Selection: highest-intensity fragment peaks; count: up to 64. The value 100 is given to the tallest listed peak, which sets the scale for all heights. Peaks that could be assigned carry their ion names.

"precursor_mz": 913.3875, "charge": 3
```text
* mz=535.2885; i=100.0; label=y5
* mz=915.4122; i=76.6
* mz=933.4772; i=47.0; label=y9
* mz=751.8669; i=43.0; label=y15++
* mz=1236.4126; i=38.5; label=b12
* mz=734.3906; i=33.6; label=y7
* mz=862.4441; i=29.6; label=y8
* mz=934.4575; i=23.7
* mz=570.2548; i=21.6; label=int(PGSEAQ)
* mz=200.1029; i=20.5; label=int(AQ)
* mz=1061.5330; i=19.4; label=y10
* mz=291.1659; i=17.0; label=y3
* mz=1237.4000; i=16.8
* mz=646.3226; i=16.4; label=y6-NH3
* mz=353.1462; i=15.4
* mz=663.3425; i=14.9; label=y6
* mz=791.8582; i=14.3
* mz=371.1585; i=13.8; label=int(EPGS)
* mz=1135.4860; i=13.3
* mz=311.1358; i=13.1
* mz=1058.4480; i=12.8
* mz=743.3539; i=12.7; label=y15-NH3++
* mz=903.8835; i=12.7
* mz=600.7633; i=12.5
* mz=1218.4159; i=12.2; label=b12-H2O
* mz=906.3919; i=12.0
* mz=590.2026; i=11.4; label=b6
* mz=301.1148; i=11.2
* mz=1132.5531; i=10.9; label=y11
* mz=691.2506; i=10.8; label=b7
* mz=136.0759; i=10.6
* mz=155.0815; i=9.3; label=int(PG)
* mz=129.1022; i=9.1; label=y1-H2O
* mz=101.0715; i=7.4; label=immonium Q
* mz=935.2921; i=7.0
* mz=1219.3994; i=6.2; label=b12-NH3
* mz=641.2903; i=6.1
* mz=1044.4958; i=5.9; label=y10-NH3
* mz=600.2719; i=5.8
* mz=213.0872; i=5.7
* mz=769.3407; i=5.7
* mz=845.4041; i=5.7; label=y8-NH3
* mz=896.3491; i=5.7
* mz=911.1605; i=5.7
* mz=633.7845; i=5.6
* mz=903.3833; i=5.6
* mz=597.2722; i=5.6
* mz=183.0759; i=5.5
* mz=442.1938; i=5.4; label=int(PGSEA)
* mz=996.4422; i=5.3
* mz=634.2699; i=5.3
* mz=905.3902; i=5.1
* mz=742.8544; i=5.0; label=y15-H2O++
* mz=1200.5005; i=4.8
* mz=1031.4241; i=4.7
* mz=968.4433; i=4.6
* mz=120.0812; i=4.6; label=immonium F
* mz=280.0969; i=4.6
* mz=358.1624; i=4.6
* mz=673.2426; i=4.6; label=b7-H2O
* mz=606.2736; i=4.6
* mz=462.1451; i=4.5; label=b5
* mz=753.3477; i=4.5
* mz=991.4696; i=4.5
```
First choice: SGDSDQTDEDGEPGSEAQAQAQPFGSK
Conf.: 90%
Other candidates: none in contention
Modified residues: none
Theoretical neutral mass: 2737.1223 Da
Mass error: +6.7 ppm
Explained intensity: 60%
Bond coverage: 12 of 26
From protein: Melanophilin (MLPH, Q9BV36)
Neutral mass: 2737.141 Da
Order taken from the database: S1-D5, D8-E12, P13-E16, P23-F24, G25-K27

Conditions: Derived from Homo sapiens. Sample conditions: material: FFPE prostate tissue; extract: whole cell protein extract; method: super-SILAC spike-in, SAX fractionation, Q Exactive. The digest was prepared with trypsin. Acquired with HCD fragmentation.